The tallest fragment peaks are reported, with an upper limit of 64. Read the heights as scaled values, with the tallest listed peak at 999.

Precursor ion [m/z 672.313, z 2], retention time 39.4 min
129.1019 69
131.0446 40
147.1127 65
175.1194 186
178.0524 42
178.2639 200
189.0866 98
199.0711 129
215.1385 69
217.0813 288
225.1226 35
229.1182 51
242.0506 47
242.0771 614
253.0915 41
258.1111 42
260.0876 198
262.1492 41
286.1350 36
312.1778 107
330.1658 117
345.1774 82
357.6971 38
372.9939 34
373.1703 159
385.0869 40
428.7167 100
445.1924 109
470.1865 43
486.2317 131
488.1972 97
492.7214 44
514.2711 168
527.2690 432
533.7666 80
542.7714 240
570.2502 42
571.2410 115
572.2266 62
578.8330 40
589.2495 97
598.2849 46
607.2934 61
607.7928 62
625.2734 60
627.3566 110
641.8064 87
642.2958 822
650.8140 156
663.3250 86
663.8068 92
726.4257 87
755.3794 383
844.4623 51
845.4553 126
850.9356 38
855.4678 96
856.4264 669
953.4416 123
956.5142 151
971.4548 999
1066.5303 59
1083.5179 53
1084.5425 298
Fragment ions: 131.04 b1, 175.12 y1, 189.09 internal DT-CO, 199.07 internal DT-H2O, 215.14 internal TI, 217.08 internal DT, 229.12 internal LD, 242.08 b2-H2O, 260.09 b2, 312.18 y2, 330.17 internal LDT, 345.18 a3, 373.17 b3, 428.72 y7++, 445.19 internal DTID, 470.19 b4-H2O, 486.23 y8++, 488.20 b4, 527.27 y4, 533.77 y9-H2O++, 542.77 y9++, 571.24 b5-H2O, 589.25 b5, 598.28 y10-H2O++, 607.29 y10++, 607.79 y10++ M+1, 625.27 y5-NH3, 642.30 y5, 755.38 y6, 856.43 y7, 953.44 y8-H2O, 971.45 y8, 1066.53 y9-H2O, 1084.54 y9
What it could be:
#1 [Carbamyl]-SELDTIDSQHR (confidence 0.90)
PTMs: carbamylation on the N-terminus | Formula: C53H86N18O23 | Matched intensity: 76% | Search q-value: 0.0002 | Order taken from the database: S8-Q9

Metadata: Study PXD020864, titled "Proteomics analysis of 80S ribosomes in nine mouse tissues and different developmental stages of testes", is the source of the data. This one is from Mus musculus. Sample conditions: material: brain; time: adult; extract: 80S ribosome (monosome) proteins. Proteins were subjected to digestion with trypsin. Acquisition: HCD on Orbitrap Fusion Lumos.